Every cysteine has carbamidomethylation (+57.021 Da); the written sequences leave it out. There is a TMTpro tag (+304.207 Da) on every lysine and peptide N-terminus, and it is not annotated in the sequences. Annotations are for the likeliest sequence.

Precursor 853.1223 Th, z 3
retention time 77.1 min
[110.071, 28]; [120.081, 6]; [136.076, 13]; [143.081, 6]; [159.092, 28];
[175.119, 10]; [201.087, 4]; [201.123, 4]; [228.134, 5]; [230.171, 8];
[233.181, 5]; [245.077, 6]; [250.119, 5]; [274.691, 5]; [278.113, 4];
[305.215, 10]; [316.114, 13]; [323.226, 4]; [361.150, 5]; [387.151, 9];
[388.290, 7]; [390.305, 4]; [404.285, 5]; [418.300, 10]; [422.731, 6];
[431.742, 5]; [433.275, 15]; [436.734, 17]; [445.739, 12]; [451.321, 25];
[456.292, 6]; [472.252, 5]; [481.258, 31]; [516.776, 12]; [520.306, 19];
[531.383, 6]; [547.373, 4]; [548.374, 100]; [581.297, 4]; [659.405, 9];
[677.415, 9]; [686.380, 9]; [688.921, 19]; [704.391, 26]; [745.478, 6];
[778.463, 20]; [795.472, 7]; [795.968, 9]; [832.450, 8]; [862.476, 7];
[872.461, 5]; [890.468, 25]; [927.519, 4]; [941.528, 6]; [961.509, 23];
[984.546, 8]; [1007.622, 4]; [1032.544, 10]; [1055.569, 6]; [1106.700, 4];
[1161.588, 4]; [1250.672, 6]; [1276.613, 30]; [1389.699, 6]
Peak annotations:
m/z 136.076: immonium Y
m/z 143.081: internal AA
m/z 159.092: immonium W
m/z 201.087: internal AE
m/z 228.134: internal IN
m/z 245.077: internal ED
m/z 250.119: internal NY-CO
m/z 274.691: y2^2+
m/z 278.113: internal NY
m/z 305.215: intact tag
m/z 316.114: internal AED
m/z 387.151: internal AAED
m/z 433.275: b1
m/z 451.321: y1
m/z 520.306: b2
m/z 548.374: y2
m/z 659.405: y3-H2O
m/z 677.415: y3
m/z 686.380: b4-H2O
m/z 704.391: b4
m/z 778.463: y4
m/z 862.476: a5
m/z 872.461: b5-H2O
m/z 890.468: b5
m/z 941.528: y5
m/z 961.509: b6
m/z 1032.544: b7
m/z 1055.569: y6
m/z 1161.588: b8
m/z 1276.613: b9
m/z 1389.699: b10
Ranked matches: {"QSPSWAAEDIINYTEPK": 0.99}
Error: +3.7 ppm
Intensity explained: 63%
Cleavages seen: 15 of 16
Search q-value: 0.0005
Source protein: E3 ubiquitin-protein ligase HECTD1 (HECTD1, Q9ULT8)
Residues: 2494-2510
Organism: Homo sapiens
Neutral mass: 2556.345 Da
Termini: one end was not made by the enzyme
Order taken from the database: P3-S4

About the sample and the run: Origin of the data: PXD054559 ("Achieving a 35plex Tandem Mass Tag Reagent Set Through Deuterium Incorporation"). Species sampled: Homo sapiens. Sample details: material: cells. The proteins had been digested by trypsin. These are HCD spectra.